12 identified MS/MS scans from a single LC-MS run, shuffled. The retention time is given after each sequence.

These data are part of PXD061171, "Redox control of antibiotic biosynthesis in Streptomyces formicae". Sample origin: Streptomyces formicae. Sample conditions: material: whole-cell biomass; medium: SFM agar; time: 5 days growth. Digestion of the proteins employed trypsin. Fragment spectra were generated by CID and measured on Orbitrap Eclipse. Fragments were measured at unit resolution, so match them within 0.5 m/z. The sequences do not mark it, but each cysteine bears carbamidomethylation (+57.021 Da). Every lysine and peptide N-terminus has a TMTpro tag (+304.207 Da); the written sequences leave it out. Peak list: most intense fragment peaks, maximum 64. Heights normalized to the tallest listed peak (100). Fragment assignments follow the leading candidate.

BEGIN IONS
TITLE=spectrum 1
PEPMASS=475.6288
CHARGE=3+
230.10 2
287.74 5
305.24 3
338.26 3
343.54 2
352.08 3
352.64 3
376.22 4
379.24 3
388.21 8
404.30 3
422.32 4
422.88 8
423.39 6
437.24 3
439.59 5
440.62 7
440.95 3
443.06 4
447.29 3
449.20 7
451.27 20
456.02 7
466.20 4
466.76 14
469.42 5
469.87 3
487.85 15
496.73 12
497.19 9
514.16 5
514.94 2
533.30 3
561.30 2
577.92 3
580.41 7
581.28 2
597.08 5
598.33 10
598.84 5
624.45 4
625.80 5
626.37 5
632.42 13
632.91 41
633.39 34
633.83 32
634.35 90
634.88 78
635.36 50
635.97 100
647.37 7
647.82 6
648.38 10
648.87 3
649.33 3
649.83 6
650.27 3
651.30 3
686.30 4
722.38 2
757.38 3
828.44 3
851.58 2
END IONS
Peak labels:
* 451.27 = y1+
* 487.85 = b6++
* 580.41 = y2+
* 581.28 = y2+ isotope
* 633.39 = y3-H2O+
* 634.35 = y3-NH3+
* 722.38 = y4+
* 851.58 = y5+
Match: LREAAEK
Match confidence: high
Alternative assignments: none in contention
tR = 45.1 min

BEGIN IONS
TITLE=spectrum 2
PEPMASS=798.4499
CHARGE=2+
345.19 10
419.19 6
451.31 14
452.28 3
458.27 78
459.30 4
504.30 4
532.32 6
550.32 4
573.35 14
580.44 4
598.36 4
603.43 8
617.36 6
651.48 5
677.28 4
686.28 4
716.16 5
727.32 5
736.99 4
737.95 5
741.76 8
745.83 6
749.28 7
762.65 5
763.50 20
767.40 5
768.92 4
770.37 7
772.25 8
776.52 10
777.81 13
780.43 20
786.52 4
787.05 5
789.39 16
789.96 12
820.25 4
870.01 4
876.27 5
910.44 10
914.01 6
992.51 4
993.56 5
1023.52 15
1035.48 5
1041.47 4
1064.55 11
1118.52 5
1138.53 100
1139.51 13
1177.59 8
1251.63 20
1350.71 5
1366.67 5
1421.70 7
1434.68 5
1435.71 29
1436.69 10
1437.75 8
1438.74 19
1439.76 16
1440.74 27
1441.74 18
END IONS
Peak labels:
* 345.19 = y3+
* 419.19 = b1+
* 458.27 = y4+
* 459.30 = y4+ isotope
* 504.30 = a2+
* 532.32 = b2+
* 573.35 = y5+
* 603.43 = b3+
* 763.50 = b4+
* 789.39 = p-H2O++
* 910.44 = b5+
* 993.56 = y8+
* 1023.52 = b6+
* 1064.55 = y9+
* 1138.53 = b7+
* 1139.51 = b7+ isotope
* 1177.59 = y10+
* 1251.63 = b8+
* 1350.71 = b9+
* 1421.70 = b10+
Match: NLACFLDLVAR
Match confidence: high
Alternative assignments: none in contention
tR = 91.6 min

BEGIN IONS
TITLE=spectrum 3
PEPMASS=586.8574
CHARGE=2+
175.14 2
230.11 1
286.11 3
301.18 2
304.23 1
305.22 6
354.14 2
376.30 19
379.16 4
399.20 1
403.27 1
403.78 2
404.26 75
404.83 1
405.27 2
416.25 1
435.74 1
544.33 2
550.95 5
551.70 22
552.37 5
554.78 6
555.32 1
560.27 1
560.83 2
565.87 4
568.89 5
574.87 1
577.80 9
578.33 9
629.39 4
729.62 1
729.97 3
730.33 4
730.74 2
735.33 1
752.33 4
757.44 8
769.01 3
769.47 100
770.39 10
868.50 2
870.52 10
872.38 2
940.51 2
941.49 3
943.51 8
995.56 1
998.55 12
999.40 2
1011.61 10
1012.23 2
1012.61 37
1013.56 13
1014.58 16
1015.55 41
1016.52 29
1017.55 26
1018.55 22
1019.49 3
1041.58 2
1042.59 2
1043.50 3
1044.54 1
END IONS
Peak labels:
* 175.14 = y1+
* 286.11 = y2-NH3+
* 376.30 = a1+
* 404.26 = b1+
* 416.25 = y3+
* 577.80 = p-H2O++
* 629.39 = b3+
* 752.33 = y6-NH3+
* 757.44 = b4+
* 769.47 = y6+
* 770.39 = y6+ isotope
* 870.52 = b5+
* 998.55 = b6+
* 999.40 = b6+ isotope
Match: VPQQIQR
Match confidence: high
Alternative assignments: none in contention
tR = 45.9 min

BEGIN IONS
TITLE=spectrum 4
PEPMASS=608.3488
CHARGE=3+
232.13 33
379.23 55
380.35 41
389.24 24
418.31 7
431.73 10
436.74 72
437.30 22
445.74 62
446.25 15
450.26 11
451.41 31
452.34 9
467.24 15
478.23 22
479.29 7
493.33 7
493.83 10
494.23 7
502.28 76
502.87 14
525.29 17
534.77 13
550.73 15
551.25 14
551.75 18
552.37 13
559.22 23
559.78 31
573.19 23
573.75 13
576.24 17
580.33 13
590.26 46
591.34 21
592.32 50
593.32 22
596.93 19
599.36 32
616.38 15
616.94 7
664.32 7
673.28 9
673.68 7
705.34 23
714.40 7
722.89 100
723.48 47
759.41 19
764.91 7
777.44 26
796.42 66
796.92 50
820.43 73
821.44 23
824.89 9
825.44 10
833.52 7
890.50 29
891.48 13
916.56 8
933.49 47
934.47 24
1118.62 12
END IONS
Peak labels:
* 232.13 = y2+
* 379.23 = y3+
* 418.31 = b1+
* 467.24 = y8++
* 478.23 = y4+
* 479.29 = y4+ isotope
* 493.33 = b7-H2O++
* 502.28 = b7++
* 559.78 = b8++
* 576.24 = b3+
* 592.32 = y5+
* 593.32 = y5+ isotope
* 616.38 = b9++
* 664.32 = b10-H2O++
* 673.68 = b10++
* 705.34 = y6+
* 722.89 = b11++
* 759.41 = b5-H2O+
* 777.44 = b5+
* 796.42 = b12++
* 820.43 = y7+
* 821.44 = y7+ isotope
* 825.44 = b13++
* 890.50 = b6+
* 891.48 = b6+ isotope
* 916.56 = y8-NH3+
* 933.49 = y8+
* 934.47 = y8+ isotope
* 1118.62 = b8+
Match: LGTNSLLDINVFGR
Match confidence: high
Alternative assignments: none in contention
tR = 96.3 min

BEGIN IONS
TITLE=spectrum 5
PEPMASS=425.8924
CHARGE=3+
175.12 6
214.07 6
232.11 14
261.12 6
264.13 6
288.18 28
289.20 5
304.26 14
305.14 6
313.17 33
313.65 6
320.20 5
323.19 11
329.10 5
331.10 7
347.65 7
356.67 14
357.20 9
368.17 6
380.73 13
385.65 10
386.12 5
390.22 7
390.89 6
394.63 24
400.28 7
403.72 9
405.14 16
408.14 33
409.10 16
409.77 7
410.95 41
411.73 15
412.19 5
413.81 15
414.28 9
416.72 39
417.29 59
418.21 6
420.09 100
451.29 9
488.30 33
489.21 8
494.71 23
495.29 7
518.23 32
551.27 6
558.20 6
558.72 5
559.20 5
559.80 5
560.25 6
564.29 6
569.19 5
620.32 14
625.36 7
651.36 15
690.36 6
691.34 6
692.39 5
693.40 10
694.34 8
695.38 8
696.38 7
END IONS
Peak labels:
* 175.12 = y1+
* 288.18 = y2+
* 304.26 = y5-H2O++
* 313.17 = y5++
* 356.67 = y6++
* 385.65 = y7++ or b5-H2O++
* 394.63 = b5++
* 400.28 = y3-NH3+
* 417.29 = y3+
* 418.21 = y3+ isotope
* 420.09 = p-H2O+++
* 488.30 = y4+
* 489.21 = y4+ isotope
* 494.71 = b7++
* 551.27 = b8++
* 564.29 = b3+
* 625.36 = y5+
* 651.36 = b4+
Match: DSGSHAELR
Match confidence: high
Alternative assignments: none in contention
tR = 28.9 min

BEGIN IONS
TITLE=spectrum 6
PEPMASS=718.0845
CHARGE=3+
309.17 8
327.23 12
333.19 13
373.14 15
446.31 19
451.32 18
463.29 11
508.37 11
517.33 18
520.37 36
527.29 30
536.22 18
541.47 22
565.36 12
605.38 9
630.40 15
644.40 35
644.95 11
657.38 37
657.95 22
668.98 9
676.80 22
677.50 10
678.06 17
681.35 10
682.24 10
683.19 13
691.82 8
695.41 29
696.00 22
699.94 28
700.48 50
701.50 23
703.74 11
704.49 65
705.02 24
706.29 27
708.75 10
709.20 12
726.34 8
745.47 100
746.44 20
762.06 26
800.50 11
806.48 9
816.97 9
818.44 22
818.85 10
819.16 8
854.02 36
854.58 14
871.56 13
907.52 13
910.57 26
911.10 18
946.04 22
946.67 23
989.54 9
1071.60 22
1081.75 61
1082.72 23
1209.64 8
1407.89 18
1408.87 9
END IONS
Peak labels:
* 333.19 = y3+
* 446.31 = y4+
* 517.33 = y5+
* 520.37 = b2+
* 541.47 = y11++
* 605.38 = y12++
* 630.40 = y6+
* 701.50 = y7+
* 704.49 = y14++
* 745.47 = b4+
* 746.44 = b4+ isotope
* 762.06 = b12++
* 800.50 = y8+
* 816.97 = y16++
* 818.44 = b13++
* 854.02 = b14++
* 871.56 = y9+
* 910.57 = b15++
* 946.04 = b16++
* 989.54 = b17++
* 1071.60 = b7+
* 1081.75 = y11+
* 1082.72 = y11+ isotope
* 1209.64 = y12+
* 1407.89 = y14+
* 1408.87 = y14+ isotope
Match: SQPQPTQPLAVALALASR
Match confidence: high
Alternative assignments: none in contention
tR = 96.9 min

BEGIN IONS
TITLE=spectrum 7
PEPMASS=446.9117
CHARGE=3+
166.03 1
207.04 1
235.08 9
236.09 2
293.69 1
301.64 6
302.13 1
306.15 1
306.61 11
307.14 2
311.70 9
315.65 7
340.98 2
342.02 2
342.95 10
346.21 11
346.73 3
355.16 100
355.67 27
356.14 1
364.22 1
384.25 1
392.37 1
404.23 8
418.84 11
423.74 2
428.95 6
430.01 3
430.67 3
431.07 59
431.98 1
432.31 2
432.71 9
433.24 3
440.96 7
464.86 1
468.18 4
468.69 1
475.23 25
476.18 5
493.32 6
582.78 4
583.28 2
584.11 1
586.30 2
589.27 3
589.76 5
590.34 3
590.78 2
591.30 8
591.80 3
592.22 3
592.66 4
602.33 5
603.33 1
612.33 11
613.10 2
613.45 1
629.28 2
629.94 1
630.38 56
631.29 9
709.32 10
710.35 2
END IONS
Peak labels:
* 315.65 = b3++
* 346.21 = y7-H2O++
* 355.16 = y7++
* 404.23 = y4+
* 432.71 = b5++
* 475.23 = y5+
* 476.18 = y5+ isotope
* 493.32 = b2+
* 582.78 = b9++
* 602.33 = a3+
* 612.33 = y6+
* 630.38 = b3+
* 631.29 = b3+ isotope
* 709.32 = y7+ or b4-H2O+
Match: STHPHASAAR
Match confidence: high
Alternative assignments: none in contention
tR = 19.4 min

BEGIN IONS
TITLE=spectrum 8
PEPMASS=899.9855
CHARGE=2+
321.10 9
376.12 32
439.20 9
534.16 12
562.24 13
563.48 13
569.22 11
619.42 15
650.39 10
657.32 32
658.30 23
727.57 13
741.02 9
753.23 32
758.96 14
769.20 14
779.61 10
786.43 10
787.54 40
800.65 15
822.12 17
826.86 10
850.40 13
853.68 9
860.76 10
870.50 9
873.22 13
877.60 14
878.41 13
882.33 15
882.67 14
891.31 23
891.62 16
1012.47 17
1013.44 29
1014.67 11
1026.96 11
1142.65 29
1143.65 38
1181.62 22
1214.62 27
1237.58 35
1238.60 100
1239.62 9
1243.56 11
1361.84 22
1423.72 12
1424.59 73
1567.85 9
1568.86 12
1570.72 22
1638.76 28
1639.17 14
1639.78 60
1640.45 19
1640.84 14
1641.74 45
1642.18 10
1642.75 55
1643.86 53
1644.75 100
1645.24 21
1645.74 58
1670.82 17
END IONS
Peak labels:
* 321.10 = y2-NH3+
* 376.12 = b1+
* 439.20 = y3+
* 534.16 = a3+
* 562.24 = b3+
* 569.22 = y4-NH3+
* 619.42 = b4+ or y11++
* 657.32 = y5+
* 769.20 = b6-H2O+ or y6-NH3+
* 786.43 = y6+
* 787.54 = b6+
* 882.33 = b7-H2O+ or y7-NH3+
* 1012.47 = y8+
* 1013.44 = b8+
* 1142.65 = b9+
* 1237.58 = y11+
* 1423.72 = y13+
Match: AGEGPALIEAFTYR
Match confidence: high
Alternative assignments: none in contention
tR = 90.5 min

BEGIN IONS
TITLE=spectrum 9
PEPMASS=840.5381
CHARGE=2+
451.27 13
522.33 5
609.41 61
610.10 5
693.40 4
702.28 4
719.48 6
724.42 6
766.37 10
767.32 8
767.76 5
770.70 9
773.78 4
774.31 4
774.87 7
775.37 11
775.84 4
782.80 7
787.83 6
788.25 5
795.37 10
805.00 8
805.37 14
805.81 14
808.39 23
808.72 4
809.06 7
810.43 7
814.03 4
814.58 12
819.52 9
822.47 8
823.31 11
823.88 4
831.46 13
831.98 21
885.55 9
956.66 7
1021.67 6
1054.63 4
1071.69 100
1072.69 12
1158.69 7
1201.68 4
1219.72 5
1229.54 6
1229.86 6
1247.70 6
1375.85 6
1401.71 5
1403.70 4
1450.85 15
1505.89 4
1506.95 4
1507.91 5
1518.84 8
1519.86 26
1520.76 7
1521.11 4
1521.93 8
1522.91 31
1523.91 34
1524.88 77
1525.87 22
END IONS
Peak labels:
* 451.27 = y1+
* 522.33 = y2+
* 609.41 = y3+
* 724.42 = y4+
* 795.37 = y5+
* 831.46 = p-H2O++
* 885.55 = b5+
* 956.66 = b6+
* 1021.67 = y7+
* 1054.63 = b7-NH3+
* 1071.69 = b7+
* 1072.69 = b7+ isotope
* 1158.69 = b8+
* 1219.72 = y9+
* 1229.86 = b9+
Match: RVVLLADSAK
Match confidence: high
Alternative assignments: none in contention
tR = 63.6 min

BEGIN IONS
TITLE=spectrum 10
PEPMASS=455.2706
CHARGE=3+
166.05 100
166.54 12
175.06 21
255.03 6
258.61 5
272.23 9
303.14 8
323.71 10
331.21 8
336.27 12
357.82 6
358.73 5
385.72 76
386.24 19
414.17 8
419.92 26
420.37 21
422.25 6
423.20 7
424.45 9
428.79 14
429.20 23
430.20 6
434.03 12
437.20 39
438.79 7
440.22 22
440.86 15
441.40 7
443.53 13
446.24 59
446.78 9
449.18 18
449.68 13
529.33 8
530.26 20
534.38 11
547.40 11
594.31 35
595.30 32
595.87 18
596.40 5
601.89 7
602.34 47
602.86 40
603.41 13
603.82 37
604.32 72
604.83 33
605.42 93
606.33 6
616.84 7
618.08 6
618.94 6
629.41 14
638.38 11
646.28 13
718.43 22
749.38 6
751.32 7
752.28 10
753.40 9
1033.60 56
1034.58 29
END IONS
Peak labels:
* 166.05 = y2++
* 175.06 = y1+
* 303.14 = b3++
* 323.71 = y5++
* 331.21 = y2+
* 429.20 = y3-NH3+
* 430.20 = y3-NH3+ isotope
* 446.24 = y3+
* 530.26 = y4-NH3+
* 534.38 = b2+
* 547.40 = y4+
* 605.42 = b3+
* 606.33 = b3+ isotope
* 646.28 = y5+
* 718.43 = b4+
* 1033.60 = b7+
* 1034.58 = b7+ isotope
Match: TQAIVTDRR
Match confidence: high
Alternative assignments: none in contention
tR = 40.2 min

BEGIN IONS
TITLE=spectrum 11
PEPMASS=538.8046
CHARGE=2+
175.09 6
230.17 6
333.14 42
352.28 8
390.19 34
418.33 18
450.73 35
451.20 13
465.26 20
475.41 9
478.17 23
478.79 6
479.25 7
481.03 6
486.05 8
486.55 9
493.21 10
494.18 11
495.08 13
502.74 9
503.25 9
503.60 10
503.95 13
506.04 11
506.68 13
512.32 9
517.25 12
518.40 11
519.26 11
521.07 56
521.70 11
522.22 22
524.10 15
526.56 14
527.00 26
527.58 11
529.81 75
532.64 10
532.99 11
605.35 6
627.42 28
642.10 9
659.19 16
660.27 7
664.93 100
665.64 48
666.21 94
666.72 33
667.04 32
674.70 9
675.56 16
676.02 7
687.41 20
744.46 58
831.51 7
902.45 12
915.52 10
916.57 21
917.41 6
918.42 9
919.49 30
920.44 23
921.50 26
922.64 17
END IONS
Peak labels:
* 175.09 = y1+
* 333.14 = y3+
* 390.19 = a1+
* 418.33 = b1+
* 475.41 = b2+
* 529.81 = p-H2O++
* 659.19 = y7+
* 660.27 = y7+ isotope
* 744.46 = b5+
* 831.51 = b6+
* 902.45 = b7+
Match: LGPGDSAR
Match confidence: high
Alternative assignments: none in contention
tR = 42.3 min

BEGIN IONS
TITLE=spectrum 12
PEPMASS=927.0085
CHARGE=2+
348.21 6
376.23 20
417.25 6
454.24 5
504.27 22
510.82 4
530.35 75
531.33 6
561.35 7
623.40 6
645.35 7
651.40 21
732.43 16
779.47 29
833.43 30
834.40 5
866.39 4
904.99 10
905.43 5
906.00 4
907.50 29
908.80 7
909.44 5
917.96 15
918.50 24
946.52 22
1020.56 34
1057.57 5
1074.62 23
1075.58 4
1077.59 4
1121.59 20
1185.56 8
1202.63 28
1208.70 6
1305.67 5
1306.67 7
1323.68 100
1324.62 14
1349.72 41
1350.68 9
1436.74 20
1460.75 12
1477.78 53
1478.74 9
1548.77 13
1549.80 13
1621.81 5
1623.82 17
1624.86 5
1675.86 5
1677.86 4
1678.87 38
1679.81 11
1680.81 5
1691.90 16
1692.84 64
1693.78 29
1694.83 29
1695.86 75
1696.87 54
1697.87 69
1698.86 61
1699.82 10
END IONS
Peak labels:
* 348.21 = a1+
* 376.23 = b1+
* 417.25 = y3+
* 504.27 = b2+
* 530.35 = y4+
* 531.33 = y4+ isotope
* 623.40 = a3+
* 645.35 = y5+
* 651.40 = b3+
* 732.43 = y6+
* 779.47 = b4+
* 833.43 = y7+
* 834.40 = y7+ isotope
* 907.50 = b5+
* 917.96 = p-H2O++
* 946.52 = y8+
* 1020.56 = b6+
* 1057.57 = y9-NH3+
* 1074.62 = y9+
* 1075.58 = y9+ isotope
* 1121.59 = b7+
* 1185.56 = y10-NH3+
* 1202.63 = y10+
* 1208.70 = b8+
* 1305.67 = b9-H2O+
* 1306.67 = b9-NH3+
* 1323.68 = b9+
* 1324.62 = b9+ isotope
* 1349.72 = y11+
* 1350.68 = y11+ isotope
* 1436.74 = b10+
* 1460.75 = y12-NH3+
* 1477.78 = y12+
* 1478.74 = y12+ isotope
* 1678.87 = b12+
* 1679.81 = b12+ isotope
Match: AQFQQLTSDLLER
Match confidence: high
Alternative assignments: none in contention
tR = 89.1 min